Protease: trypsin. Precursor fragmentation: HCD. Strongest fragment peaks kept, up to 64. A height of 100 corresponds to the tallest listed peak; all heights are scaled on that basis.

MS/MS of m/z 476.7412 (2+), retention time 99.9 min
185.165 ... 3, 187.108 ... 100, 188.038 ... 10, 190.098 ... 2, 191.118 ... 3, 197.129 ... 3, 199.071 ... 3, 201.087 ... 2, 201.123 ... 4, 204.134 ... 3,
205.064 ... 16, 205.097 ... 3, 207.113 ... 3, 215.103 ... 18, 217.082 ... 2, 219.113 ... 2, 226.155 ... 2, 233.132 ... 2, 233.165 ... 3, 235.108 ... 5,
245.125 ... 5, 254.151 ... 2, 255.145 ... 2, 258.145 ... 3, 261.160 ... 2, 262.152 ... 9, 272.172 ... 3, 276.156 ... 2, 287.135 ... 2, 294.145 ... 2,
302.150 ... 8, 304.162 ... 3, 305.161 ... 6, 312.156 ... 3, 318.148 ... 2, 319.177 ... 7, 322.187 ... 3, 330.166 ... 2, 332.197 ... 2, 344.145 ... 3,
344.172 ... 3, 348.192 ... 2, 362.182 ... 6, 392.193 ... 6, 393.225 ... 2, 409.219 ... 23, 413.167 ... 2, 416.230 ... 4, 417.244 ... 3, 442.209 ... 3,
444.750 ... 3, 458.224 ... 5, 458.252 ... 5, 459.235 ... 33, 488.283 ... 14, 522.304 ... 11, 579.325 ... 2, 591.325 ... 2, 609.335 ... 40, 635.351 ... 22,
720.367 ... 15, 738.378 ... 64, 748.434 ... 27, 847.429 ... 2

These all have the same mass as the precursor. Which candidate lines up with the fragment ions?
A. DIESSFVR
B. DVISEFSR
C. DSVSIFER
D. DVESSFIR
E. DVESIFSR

E
The matched b and y ions number 0 for A, 4 for B, 1 for C, 5 for D and 7 for E.

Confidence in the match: very high, 99%
Identified fragments: a2+ 187.108, y6+ 738.378, y5+ 609.335, y3+ 409.219, b2+ 215.103, y6-H2O+ 720.367, y4+ 522.304, y2+ 262.152, y3-NH3+ 392.193, y2-NH3+ 245.125, internal FS 235.108, internal SI 201.123, b3+ 344.145, internal ESI-H2O 312.156, internal ES-H2O 199.071, internal FS-CO 207.113, internal IF-CO 233.165, internal ES 217.082, internal ESI 330.166, b4-H2O+ 413.167, internal IF 261.160, y5-H2O+ 591.325, internal SIF 348.192